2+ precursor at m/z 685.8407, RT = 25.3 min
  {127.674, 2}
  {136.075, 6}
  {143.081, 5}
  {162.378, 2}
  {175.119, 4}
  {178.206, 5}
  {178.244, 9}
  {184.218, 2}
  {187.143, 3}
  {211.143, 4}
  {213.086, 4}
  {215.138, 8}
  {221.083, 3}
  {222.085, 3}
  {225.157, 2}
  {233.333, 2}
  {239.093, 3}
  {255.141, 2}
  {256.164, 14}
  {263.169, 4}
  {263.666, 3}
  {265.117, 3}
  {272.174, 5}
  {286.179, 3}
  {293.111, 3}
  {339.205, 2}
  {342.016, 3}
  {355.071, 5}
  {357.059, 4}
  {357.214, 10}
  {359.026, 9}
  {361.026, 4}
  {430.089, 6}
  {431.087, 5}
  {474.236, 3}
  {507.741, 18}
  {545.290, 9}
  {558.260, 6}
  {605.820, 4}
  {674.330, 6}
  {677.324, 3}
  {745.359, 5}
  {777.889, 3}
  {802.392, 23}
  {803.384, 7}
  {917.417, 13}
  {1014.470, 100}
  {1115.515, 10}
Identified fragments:
1014.470 y10
802.392 y8
507.741 y10(2+)
256.164 b3
917.417 y9
1115.515 y11
357.214 b4
545.290 y5
215.138 int LT
558.260 y11(2+)
674.330 y6
143.081 b2
272.174 y2
745.359 y7
175.119 y1
213.086 int PD
286.179 int ALT
187.143 int LT-28
677.324 precursor-17(2+)
339.205 b4-18
255.141 y2-17
Likeliest peptide: AALTPDGAEAMAPR (0.99)
PTMs: none | Elemental formula: C57H95N17O20S | Precursor error: +0.6 ppm | Protein match: Uncharacterized protein (I4F81_004621, A0ACC3BVY2) | Observed mass: 1369.667 Da | Order not fixed by the main ion series: A10-A12

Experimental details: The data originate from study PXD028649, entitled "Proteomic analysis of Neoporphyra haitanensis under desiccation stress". Species: Pyropia haitanensis. Sample details: material: thalli; treatment: desiccation to 5% relative water content. enzyme=trypsin. Instrument: Orbitrap Fusion Lumos (fragmentation by HCD).